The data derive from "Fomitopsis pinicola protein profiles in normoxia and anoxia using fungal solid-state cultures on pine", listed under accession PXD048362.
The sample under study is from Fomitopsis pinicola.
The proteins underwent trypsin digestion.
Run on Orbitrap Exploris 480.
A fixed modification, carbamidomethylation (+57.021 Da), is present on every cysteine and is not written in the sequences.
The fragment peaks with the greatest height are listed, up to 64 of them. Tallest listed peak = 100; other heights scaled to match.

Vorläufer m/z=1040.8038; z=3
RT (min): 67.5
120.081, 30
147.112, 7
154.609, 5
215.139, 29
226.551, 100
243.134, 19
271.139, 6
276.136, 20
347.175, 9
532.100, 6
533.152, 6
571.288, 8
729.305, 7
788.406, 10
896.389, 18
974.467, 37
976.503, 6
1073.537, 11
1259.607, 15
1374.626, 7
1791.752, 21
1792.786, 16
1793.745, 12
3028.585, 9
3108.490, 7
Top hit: EIFQAAAAQVNGEPCCDWVGEGGAGHYVK
Posterior probability: 90%
Modified residues: only the fixed ones
Molecular formula: C135H198N38O44S2
Monoisotopic mass: 3119.3866 Da
Intensity explained: 56%
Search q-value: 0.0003
Protein: 6-phosphogluconate dehydrogenase, decarboxylating (FOMPIDRAFT_1021897, S8G1G7)
Residues: 157-185
Stretches of unproven order: E1-I2, F3-E13, P14-C16, G20-E21, G22-V28
Assigned peaks: 120.08 imm F, 147.11 y1, 215.14 a2, 243.13 b2, 271.14 int(QAA), 276.14 int(FQ), 571.29 b5-H2O, 788.41 y8, 896.39 y16^2+, 974.47 y10, 1073.54 y11, 1259.61 y12, 1374.63 y13, 1791.75 y16